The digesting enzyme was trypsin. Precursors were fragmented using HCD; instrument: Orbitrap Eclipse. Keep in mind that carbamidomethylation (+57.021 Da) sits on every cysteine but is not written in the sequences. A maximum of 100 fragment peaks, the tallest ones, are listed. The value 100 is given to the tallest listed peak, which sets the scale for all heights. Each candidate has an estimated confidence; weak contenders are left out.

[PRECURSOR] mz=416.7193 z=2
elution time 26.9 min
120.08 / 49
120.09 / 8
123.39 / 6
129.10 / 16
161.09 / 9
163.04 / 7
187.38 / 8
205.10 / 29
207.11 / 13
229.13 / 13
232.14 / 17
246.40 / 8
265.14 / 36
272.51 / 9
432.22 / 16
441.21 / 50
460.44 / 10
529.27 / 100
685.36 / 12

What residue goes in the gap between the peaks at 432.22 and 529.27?
A gap of 97.05 fits proline (P), residue mass 97.05.

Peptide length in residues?
A total of 8 residues.

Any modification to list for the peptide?
Nope.

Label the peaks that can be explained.
120.08 is F immonium, 205.10 is b_2, 232.14 is y_2, 265.14 is y_5++, 432.22 is y_4, 529.27 is y_5, 685.36 is y_7

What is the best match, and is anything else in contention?
FGVPAEGR - confident, 99%

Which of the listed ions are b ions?
b2.

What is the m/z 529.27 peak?
m/z 529.27 corresponds to y_5, i.e. the last 5 residues (PAEGR), charge 1+.